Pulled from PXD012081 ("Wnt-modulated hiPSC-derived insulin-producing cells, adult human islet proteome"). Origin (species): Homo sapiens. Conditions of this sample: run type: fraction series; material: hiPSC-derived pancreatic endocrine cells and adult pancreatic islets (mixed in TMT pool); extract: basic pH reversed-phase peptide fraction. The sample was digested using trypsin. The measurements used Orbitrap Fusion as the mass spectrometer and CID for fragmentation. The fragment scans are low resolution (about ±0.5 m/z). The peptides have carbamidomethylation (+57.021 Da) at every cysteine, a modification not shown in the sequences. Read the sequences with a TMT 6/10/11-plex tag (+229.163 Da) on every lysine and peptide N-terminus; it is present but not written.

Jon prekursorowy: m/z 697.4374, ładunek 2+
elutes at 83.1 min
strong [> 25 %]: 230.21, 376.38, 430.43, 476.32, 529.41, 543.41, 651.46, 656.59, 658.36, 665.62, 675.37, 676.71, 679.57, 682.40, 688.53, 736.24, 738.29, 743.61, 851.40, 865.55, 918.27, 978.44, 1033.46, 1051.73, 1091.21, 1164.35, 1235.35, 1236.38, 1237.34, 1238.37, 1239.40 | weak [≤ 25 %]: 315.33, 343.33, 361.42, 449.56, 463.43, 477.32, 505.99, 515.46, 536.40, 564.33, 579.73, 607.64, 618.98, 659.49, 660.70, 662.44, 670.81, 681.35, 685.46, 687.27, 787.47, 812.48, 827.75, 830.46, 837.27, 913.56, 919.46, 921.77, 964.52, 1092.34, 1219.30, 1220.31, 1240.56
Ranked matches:
#1 LSLLSSTSK 99%
Modifications: only the fixed ones; Calculated monoisotopic mass: 1392.8594 Da; Error: +0.6 ppm; Residues the ladder does not order: none
Identified fragments: 315.33 [a1], 343.33 [b1], 376.38 [y1], 430.43 [b2], 463.43 [y2], 515.46 [a3], 543.41 [b3], 564.33 [y3], 651.46 [y4], 656.59 [b4], 688.53 [p-18(2+)], 738.29 [y5], 743.61 [b5], 812.48 [b6-18], 830.46 [b6], 851.40 [y6], 913.56 [b7-18], 964.52 [y7], 1051.73 [y8]